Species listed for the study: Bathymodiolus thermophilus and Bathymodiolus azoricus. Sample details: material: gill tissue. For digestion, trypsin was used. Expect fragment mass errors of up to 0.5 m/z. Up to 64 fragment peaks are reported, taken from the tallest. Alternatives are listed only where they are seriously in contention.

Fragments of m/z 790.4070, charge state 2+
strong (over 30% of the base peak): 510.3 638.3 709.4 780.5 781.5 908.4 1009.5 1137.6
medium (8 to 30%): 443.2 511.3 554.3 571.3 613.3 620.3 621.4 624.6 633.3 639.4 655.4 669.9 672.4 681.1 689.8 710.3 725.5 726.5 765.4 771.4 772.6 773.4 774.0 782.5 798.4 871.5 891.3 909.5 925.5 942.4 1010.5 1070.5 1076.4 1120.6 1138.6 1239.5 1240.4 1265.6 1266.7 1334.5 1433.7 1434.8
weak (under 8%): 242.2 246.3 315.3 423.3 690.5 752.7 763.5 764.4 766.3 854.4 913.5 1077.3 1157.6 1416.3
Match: SNIQQTQAAQSYLK
Posterior probability: 0.99
Monoisotopic mass: 1578.8002 Da; Mass error: -0.5 ppm; Neutral mass: 1578.799 Da
Peak identities:
m/z 423.3: y(3)
m/z 510.3: y(4)
m/z 638.3: y(5)
m/z 709.4: y(6)
m/z 780.5: y(7)
m/z 908.4: y(8)
m/z 1009.5: y(9)
m/z 1137.6: y(10)
m/z 1265.6: y(11)
m/z 633.3: y(11)++
m/z 689.8: y(12)++
m/z 315.3: b(3)
m/z 443.2: b(4)
m/z 571.3: b(5)
m/z 672.4: b(6)
m/z 871.5: b(8)
m/z 942.4: b(9)
m/z 1070.5: b(10)
m/z 1157.6: b(11)
m/z 1433.7: b(13)
m/z 242.2: y(2)-H2O
m/z 620.3: y(5)-H2O
m/z 763.5: y(7)-NH3
m/z 554.3: b(5)-NH3
m/z 655.4: b(6)-NH3
m/z 854.4: b(8)-NH3
m/z 925.5: b(9)-NH3
m/z 781.5: prec-H2O++
m/z 511.3: y(4) 13C
m/z 639.4: y(5) 13C
m/z 710.3: y(6) 13C
m/z 909.5: y(8) 13C
m/z 1010.5: y(9) 13C
m/z 1138.6: y(10) 13C
m/z 1266.7: y(11) 13C
m/z 1434.8: b(13) 13C